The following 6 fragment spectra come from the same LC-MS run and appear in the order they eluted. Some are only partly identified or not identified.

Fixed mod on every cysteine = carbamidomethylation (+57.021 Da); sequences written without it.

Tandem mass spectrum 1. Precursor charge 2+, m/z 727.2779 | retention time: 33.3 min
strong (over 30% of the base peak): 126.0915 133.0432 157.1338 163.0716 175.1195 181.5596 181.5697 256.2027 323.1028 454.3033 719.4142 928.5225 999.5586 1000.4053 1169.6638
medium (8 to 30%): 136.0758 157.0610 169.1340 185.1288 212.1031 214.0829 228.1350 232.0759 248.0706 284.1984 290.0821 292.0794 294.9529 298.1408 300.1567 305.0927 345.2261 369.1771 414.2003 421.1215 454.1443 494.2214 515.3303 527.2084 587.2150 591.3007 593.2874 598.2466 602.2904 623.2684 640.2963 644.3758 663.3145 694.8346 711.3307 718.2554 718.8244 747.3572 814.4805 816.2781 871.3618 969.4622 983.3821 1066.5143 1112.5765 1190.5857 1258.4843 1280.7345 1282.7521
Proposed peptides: {"AIDNPEACEMCSG": "99%"}
Explained peaks:
mz,ion
133.0432,imm C(cam)
157.1338,a2+
163.0716,y2+
185.1288,b2+
298.1408,int. PEA
300.1567,b3+
305.0927,y3-H2O+
323.1028,y3+
414.2003,b4+
421.1215,int. CEM
454.1443,y4+
494.2214,b5-NH3+
587.2150,int. PEACE
623.2684,b6-NH3+
640.2963,b6+
711.3307,b7+
718.2554,int. PEACEM
871.3618,b8+
983.3821,b9-NH3+
1000.4053,b9+

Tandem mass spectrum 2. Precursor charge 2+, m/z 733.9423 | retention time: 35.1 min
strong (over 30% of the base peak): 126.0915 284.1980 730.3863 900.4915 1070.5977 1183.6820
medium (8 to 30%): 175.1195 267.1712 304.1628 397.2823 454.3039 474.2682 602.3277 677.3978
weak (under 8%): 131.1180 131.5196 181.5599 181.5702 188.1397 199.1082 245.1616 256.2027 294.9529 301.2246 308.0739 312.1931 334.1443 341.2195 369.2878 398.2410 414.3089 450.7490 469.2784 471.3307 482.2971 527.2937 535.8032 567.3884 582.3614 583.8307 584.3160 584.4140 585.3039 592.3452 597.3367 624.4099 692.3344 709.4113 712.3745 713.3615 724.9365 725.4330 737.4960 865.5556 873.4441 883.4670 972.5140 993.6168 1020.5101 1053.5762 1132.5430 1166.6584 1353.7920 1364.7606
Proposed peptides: unidentified

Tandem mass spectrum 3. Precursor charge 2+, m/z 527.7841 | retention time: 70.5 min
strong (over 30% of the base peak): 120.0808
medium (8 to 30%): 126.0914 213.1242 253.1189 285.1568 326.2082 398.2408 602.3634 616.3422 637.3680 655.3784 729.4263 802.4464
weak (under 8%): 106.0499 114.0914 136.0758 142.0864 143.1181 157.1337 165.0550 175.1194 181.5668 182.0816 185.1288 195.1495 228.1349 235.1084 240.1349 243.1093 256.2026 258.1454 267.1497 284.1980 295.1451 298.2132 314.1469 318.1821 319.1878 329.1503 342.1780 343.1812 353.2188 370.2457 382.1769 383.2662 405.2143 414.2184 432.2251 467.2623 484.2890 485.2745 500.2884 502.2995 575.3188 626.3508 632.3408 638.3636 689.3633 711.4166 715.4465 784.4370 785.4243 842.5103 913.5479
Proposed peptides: {"K(ac)NISK(ac)FFS": "85%"}
Explained peaks:
mz,ion
106.0499,y1+
120.0808,imm F
126.0914,imm K(ac)-NH3
143.1181,a1+
228.1349,int. NI
235.1084,y2-H2O+
240.1349,int. SK(ac)-H2O
253.1189,y2+
258.1454,int. SK(ac)
267.1497,int. FF-CO
285.1568,b2+
295.1451,int. FF
318.1821,int. K(ac)F
319.1878,b5-H2O++
370.2457,a3+
382.1769,y3-H2O+
398.2408,b3+
405.2143,int. SK(ac)F
467.2623,b4-H2O+
485.2745,b4+
637.3680,b5-H2O+
655.3784,b5+
784.4370,b6-H2O+
785.4243,b6-NH3+
802.4464,b6+

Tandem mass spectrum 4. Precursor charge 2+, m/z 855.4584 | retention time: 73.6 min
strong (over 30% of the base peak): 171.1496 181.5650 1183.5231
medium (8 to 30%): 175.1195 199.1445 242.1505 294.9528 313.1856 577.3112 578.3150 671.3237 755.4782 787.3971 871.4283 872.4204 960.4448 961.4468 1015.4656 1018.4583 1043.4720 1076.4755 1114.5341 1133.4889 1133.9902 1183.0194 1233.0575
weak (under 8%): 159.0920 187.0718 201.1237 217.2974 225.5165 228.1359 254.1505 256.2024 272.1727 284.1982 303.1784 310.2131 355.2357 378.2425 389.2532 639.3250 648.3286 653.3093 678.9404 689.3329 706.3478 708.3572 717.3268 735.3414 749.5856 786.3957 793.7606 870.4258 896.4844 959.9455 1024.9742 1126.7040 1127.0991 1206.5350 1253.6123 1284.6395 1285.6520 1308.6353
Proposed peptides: {"AK(ac)ALK(ac)VNDFPYFGR": "40%"}
Explained peaks:
mz,ion
175.1195,y1+
242.1505,b2+
313.1856,b3+
639.3250,y5+
786.3957,y6+
1015.4656,y8+
1114.5341,y9+
1284.6395,y10+
1285.6520,y10+ iso1

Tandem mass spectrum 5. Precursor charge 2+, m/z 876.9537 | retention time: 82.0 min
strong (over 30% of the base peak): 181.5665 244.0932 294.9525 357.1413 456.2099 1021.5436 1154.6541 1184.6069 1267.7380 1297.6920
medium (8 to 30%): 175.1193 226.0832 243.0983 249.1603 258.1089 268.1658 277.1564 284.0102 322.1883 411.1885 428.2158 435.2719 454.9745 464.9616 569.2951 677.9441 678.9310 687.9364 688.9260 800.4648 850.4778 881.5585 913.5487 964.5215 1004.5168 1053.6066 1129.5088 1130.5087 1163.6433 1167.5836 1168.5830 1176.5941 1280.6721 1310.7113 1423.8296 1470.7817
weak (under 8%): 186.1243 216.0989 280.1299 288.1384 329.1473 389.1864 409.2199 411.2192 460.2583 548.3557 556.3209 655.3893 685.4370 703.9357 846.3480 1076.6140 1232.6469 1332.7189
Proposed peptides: {"(ac)-AENVLYGNSNTLIFR": "85%"}
Explained peaks:
mz,ion
175.1193,y1+
216.0989,int. NT
226.0832,int. EN-H2O
243.0983,b2+
244.0932,int. EN
249.1603,int. LY-CO
277.1564,int. LY
322.1883,y2+
329.1473,a3+
357.1413,b3+
428.2158,a4+
435.2719,y3+
456.2099,b4+
548.3557,y4+
569.2951,b5+
850.4778,y7+
964.5215,y8+
1004.5168,y9-NH3+
1021.5436,y9+
1167.5836,y10-NH3+
1168.5830,y10-NH3+ iso1
1184.6069,y10+
1280.6721,y11-NH3+
1297.6920,y11+

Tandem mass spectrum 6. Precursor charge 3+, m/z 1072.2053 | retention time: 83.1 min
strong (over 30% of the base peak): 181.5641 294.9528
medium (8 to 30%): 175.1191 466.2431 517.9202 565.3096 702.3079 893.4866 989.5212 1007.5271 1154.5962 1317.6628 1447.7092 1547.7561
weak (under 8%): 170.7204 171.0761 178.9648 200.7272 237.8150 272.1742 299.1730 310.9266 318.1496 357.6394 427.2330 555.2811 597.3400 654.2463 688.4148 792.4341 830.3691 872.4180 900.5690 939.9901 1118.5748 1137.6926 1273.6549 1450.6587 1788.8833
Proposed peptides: {"GSSNENIK(ac)QQK(ac)QQITEYFNTNIVQYR": "40%"}
Explained peaks:
mz,ion
175.1191,y1+
427.2330,int. K(ac)QQ
466.2431,y3+
565.3096,y4+
597.3400,int. K(ac)QQK(ac)
702.3079,b7+
792.4341,y6+
872.4180,b8+
893.4866,y7+
989.5212,y8-H2O+
1007.5271,y8+
1154.5962,y9+
1317.6628,y10+
1547.7561,y12+
1788.8833,y14+

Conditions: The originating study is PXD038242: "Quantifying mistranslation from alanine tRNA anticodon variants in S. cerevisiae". Organism of origin: Saccharomyces cerevisiae. Sample details: material: cells; medium: medium lacking leucine and uracil. Proteins were subjected to digestion with trypsin. Instrument: Orbitrap Eclipse; fragmentation: HCD.